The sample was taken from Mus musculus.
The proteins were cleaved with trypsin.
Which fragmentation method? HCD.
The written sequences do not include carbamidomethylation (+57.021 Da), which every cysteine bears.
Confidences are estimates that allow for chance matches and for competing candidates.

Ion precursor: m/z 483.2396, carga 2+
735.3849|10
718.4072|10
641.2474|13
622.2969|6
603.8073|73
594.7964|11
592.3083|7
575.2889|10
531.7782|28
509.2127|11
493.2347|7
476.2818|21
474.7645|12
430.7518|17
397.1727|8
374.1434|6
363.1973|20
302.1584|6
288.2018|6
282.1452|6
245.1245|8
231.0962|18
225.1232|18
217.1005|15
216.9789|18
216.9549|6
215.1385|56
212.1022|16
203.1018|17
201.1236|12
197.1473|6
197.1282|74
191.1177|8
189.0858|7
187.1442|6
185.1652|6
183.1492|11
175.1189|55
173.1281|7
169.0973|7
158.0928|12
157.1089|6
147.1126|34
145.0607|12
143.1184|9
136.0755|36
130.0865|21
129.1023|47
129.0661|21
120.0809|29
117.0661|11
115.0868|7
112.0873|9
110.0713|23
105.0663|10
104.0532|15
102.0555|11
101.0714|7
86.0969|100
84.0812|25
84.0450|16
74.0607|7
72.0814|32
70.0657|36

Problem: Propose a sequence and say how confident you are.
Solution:
1. TELLSCSR (prob. 98%)

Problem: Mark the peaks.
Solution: imm. L/I = 86.10, y1 = 175.12, b2 = 231.10, a2 = 203.10, imm. E-H2O = 84.05, y1-NH3 = 158.09, imm. E = 102.06, y4 = 509.21, y6 = 735.38, imm. R-NH3 = 112.09, y2-NH3 = 245.12, a1 = 74.06, y1-H2O = 157.11, y5 = 622.30

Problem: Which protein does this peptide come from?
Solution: Autophagy-related protein 16-1 (Atg16l1, Q8C0J2), residues 501 to 508.

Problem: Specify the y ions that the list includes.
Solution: y1, y4, y5 and y6.

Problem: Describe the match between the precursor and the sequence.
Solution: Calculated m/z: 483.2397; error: -0.1 ppm.